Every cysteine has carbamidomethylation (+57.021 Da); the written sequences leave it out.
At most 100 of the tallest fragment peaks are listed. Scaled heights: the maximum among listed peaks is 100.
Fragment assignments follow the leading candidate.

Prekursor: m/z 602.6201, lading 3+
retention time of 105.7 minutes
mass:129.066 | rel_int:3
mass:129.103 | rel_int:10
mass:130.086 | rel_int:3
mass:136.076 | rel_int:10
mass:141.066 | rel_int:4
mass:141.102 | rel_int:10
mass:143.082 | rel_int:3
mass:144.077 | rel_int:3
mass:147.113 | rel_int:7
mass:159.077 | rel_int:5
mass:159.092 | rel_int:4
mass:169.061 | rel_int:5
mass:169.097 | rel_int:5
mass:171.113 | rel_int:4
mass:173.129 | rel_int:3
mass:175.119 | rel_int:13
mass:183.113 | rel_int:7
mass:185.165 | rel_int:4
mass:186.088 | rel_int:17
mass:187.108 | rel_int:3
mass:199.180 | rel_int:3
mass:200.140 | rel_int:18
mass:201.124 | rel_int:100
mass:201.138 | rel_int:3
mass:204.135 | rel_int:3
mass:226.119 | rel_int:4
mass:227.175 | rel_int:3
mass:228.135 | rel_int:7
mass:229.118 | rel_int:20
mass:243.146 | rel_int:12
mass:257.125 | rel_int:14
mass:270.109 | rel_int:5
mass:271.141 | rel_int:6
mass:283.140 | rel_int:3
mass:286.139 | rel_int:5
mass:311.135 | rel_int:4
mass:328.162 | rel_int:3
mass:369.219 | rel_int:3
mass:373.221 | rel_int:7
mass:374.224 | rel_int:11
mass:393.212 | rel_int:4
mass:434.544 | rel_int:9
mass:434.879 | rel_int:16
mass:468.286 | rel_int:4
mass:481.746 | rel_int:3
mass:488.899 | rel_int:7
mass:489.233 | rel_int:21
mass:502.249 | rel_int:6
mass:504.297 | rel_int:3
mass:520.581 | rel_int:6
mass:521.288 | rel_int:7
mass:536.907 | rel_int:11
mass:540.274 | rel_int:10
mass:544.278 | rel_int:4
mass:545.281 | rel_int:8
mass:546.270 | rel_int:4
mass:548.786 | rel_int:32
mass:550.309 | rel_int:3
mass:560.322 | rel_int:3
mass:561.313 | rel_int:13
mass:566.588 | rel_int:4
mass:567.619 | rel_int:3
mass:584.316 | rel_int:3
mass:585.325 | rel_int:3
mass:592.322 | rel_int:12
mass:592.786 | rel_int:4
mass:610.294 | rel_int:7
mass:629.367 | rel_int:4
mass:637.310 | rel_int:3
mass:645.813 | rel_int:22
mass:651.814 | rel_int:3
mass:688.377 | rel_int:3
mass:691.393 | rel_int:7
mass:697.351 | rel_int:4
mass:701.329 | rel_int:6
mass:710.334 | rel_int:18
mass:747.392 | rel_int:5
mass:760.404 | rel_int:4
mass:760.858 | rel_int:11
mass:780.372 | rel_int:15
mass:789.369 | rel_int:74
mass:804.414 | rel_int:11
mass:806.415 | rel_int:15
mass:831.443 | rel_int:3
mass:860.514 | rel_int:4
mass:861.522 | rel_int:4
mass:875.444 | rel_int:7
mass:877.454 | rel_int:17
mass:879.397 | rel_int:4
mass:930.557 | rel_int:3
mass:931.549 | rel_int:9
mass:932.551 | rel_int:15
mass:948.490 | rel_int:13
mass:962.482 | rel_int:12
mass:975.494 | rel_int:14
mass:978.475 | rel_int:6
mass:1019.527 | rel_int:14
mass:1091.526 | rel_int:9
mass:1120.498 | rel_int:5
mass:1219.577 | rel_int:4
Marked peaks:
internal AG 129.066
y1-18 129.103
y1-17 130.086
internal GT-18 141.066
y1 147.113
internal GT 159.077
imm. W 159.092
internal LG 171.113
a2 201.124
b2 229.118
b3 286.139
y9^2 481.746
y4 504.297
y5-17 544.278
y10^2 546.270
y5 561.313
y11^2 610.294
y12^2 645.813
y13-18^2 701.329
y13^2 710.334
y6 747.392
y14^2 760.858
y15-18^2 780.372
y15^2 789.369
y7 804.414
y8 875.444
y9 962.482
y10 1091.526
y11 1219.577
Sequence: DLGTEAQESAGWGSNRK (confidence 99%)
Molecular formula: C74H116N24O29
Theoretical neutral mass: 1804.8340 Da
Precursor mass error: +2.5 ppm
Explained intensity: 43%
Bond coverage: 13 of 16
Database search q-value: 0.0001
Measured neutral mass: 1804.838 Da
Order taken from the database: D1-L2, S14-R16

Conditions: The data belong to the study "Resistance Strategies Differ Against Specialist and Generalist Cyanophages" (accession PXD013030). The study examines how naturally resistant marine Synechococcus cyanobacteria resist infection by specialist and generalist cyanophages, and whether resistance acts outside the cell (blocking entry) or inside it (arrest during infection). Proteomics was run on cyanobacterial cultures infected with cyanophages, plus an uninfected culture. The enzyme used for digestion was trypsin. Mass spectrometer: Q Exactive. Fragmentation method: HCD.